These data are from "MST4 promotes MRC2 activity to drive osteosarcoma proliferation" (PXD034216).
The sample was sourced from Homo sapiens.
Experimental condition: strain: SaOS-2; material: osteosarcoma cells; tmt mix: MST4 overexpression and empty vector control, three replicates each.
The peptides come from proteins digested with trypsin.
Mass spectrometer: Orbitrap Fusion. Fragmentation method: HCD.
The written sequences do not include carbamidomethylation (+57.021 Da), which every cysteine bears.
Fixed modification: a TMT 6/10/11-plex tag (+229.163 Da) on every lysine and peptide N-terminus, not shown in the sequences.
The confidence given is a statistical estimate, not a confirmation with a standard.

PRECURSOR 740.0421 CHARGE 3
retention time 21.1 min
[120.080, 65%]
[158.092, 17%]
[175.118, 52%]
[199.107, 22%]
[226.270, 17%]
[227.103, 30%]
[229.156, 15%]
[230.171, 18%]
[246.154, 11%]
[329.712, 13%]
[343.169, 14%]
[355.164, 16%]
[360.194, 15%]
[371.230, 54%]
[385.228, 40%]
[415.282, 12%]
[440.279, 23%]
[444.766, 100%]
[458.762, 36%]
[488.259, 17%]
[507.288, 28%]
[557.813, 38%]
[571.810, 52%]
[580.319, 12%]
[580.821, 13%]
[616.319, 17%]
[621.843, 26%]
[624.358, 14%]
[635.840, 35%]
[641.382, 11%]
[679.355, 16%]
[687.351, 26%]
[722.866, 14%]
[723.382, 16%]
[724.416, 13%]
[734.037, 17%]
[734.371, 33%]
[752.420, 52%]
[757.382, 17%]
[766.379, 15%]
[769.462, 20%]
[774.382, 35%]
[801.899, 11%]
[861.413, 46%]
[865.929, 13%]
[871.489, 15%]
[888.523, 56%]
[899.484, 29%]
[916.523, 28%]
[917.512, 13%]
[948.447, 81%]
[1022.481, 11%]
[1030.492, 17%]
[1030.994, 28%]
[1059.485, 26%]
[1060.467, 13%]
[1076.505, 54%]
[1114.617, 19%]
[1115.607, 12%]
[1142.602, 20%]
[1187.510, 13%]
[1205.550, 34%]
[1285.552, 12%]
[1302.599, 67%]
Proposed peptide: ARPSQFPEQSSSAQQNAR, 0.99
Calculated monoisotopic mass: 2217.1089 Da | Error: -2.0 ppm | Bond coverage: 15 of 17 | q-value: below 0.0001 | Source protein: Isoform 2 of Kinesin-like protein KIF2A (KIF2A, O00139-2) | Species: Homo sapiens | Order taken from the database: A1-R2, P3-S4
Matched peaks:
[120.080, 65%] = imm(F)
[158.092, 17%] = y_1-NH3
[175.118, 52%] = y_1
[199.107, 22%] = int(PE-CO)
[226.270, 17%] = ?
[227.103, 30%] = int(PE)
[229.156, 15%] = b_2 2+
[230.171, 18%] = cleaved tag
[246.154, 11%] = y_2
[329.712, 13%] = ?
[343.169, 14%] = y_3-NH3
[355.164, 16%] = ?
[360.194, 15%] = y_3
[371.230, 54%] = ?
[385.228, 40%] = b_5 2+
[415.282, 12%] = ?
[440.279, 23%] = b_2-NH3
[444.766, 100%] = ?
[458.762, 36%] = b_6 2+
[488.259, 17%] = y_4
[507.288, 28%] = b_7 2+
[557.813, 38%] = ?
[571.810, 52%] = b_8 2+
[580.319, 12%] = ?
[580.821, 13%] = ?
[616.319, 17%] = y_5
[621.843, 26%] = ?
[624.358, 14%] = b_4-NH3
[635.840, 35%] = b_9 2+
[641.382, 11%] = b_4
[679.355, 16%] = b_10 2+
[687.351, 26%] = y_6
[722.866, 14%] = b_11 2+
[723.382, 16%] = ?
[724.416, 13%] = ?
[734.037, 17%] = prec-H2O 3+
[734.371, 33%] = prec-NH3 3+
[752.420, 52%] = b_5-NH3
[757.382, 17%] = b_12-H2O 2+
[766.379, 15%] = b_12 2+
[769.462, 20%] = b_5
[774.382, 35%] = y_7
[801.899, 11%] = b_13 2+
[861.413, 46%] = y_8
[865.929, 13%] = b_14 2+
[871.489, 15%] = ?
[888.523, 56%] = a_6
[899.484, 29%] = b_6-NH3
[916.523, 28%] = b_6
[917.512, 13%] = ?
[948.447, 81%] = y_9
[1022.481, 11%] = ?
[1030.492, 17%] = ?
[1030.994, 28%] = ?
[1059.485, 26%] = y_10-NH3
[1060.467, 13%] = ?
[1076.505, 54%] = y_10
[1114.617, 19%] = a_8
[1115.607, 12%] = ?
[1142.602, 20%] = b_8
[1187.510, 13%] = ?
[1205.550, 34%] = y_11
[1285.552, 12%] = y_12-NH3
[1302.599, 67%] = y_12